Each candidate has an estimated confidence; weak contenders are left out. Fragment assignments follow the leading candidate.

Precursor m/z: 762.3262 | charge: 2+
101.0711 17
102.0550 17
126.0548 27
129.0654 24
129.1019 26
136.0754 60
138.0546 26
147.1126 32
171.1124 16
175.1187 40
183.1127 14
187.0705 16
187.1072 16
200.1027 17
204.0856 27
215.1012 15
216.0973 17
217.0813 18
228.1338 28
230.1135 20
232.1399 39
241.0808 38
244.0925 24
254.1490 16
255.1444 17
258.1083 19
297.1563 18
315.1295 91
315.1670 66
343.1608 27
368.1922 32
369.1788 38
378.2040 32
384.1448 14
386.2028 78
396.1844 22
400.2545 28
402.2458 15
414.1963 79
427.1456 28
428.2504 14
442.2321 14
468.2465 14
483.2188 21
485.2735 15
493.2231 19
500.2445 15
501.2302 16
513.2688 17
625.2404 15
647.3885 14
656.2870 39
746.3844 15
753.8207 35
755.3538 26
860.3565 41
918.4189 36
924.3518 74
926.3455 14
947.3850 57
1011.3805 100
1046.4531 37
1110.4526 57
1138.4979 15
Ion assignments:
mz,ion
175.1187,y_1+ +R
232.1399,y_2+ +G
625.2404,y_5+ +M[Oxidation]MD
924.3518,y_8+ +PSD
1011.3805,y_9+ +S
1110.4526,y_10+ +V
129.0654,b_2+ +AG
200.1027,b_3+ +A
315.1295,b_4+ +D
414.1963,b_5+ +V
513.2688,b_6+ +V
1046.4531,b_11+
860.3565,y_8-CH4SO+
947.3850,y_9-CH4SO+
396.1844,b_5-H2O+
101.0711,a_2+
386.2028,a_5+
485.2735,a_6+
244.0925,internal GAD
343.1608,internal GADV
Top hit: AGADVVSPSDM[Oxidation]MDGR
Confidence: 50%
Alternatives: AGADVVSPSDMM[Oxidation]DGR (50%)
Precursor neutral mass: 1522.638 Da

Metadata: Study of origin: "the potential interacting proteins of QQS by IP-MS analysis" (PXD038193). The sample comes from Arabidopsis thaliana. Sample conditions: material: anthers; time: flower stage 12-15; genotype: wild type; extract: anti-FLAG immunoprecipitation. Peptides were produced with trypsin as the protease. Tandem mass spectra were obtained on LTQ by means of HCD fragmentation.